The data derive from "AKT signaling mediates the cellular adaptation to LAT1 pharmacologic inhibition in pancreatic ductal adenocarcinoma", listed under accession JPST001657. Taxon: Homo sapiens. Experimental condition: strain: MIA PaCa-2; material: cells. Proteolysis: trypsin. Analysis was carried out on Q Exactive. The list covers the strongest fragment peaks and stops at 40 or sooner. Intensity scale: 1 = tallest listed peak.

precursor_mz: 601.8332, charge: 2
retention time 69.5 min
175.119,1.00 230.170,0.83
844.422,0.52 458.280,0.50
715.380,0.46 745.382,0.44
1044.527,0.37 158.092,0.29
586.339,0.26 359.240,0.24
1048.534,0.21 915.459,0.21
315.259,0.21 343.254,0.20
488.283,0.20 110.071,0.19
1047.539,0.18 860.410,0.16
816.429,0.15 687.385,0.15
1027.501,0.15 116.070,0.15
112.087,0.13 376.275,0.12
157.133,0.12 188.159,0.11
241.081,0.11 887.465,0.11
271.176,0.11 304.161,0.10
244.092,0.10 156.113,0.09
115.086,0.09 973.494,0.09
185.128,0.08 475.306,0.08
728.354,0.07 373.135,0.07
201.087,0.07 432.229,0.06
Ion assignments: {"Imm-R-17": 112.087, "int(AL-28)": 157.133, "y1-17": 158.092, "y1": 175.119, "int(AL)": 185.128, "int(EA)": 201.087, "whole tag": 230.170, "int(DQ)": 244.092, "y2-17": 271.176, "a1": 315.259, "b1": 343.254, "y3": 359.240, "int(DQE)": 373.135, "b2": 458.280, "y4": 488.283, "b3": 586.339, "a4": 687.385, "b4": 715.380, "y6-17": 728.354, "y6": 745.382, "a5": 816.429, "b5": 844.422, "y7": 860.410, "a6": 887.465, "b6": 915.459}
ID: (tmt)-LDQEEALR
Reliability: 0.99
Calculated mass: 1201.6506 Da; Bonds covered: 7 of 7; Protein match: Ankyrin repeat domain-containing protein 50 (ANKRD50, Q9ULJ7); Protein's organism: Homo sapiens; Neutral mass: 1201.652 Da; Order not shown by the fragments: none